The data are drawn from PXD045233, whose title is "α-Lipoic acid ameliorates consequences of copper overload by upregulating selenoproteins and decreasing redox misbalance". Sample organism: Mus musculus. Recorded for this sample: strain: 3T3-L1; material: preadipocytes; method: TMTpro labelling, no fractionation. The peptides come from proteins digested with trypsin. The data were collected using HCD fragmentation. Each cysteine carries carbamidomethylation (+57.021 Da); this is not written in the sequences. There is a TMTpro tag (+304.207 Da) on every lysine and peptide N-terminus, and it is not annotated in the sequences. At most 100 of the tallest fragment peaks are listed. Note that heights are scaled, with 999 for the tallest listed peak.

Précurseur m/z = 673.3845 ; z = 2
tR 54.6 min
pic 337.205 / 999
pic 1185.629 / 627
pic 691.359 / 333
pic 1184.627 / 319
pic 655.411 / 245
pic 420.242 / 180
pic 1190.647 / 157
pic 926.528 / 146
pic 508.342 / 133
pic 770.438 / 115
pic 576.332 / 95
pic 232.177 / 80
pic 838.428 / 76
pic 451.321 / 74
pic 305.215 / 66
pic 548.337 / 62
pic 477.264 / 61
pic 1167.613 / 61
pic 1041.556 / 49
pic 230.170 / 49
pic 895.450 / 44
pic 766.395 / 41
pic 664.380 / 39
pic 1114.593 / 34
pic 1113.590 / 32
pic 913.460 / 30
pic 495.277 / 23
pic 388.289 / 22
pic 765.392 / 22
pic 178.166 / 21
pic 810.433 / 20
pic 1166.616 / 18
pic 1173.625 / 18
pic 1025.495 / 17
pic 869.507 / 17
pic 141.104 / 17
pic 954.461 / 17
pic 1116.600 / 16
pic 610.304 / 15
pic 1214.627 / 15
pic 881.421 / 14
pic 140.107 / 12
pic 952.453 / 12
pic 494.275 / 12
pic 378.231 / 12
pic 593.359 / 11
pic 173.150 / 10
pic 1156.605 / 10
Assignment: DGVDFGK
Reliability: almost certain, 99%
Mods: only the fixed ones | Theoretical neutral mass: 1344.7535 Da | Explained intensity: 38% | Bond coverage: 6 of 6 | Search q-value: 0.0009 | Organism: Mus musculus | Observed mass: 1344.754 Da | Order taken from the database: none
Peak identities:
691.359 → b(4)
655.411 → y(3)
420.242 → b(1)
926.528 → y(6)
508.342 → y(2)
770.438 → y(4)
576.332 → b(3)
838.428 → b(5)
451.321 → y(1)
305.215 → whole tag
548.337 → a(3)
477.264 → b(2)
895.450 → b(6)
664.380 → precursor-18^2
810.433 → a(5)
869.507 → y(5)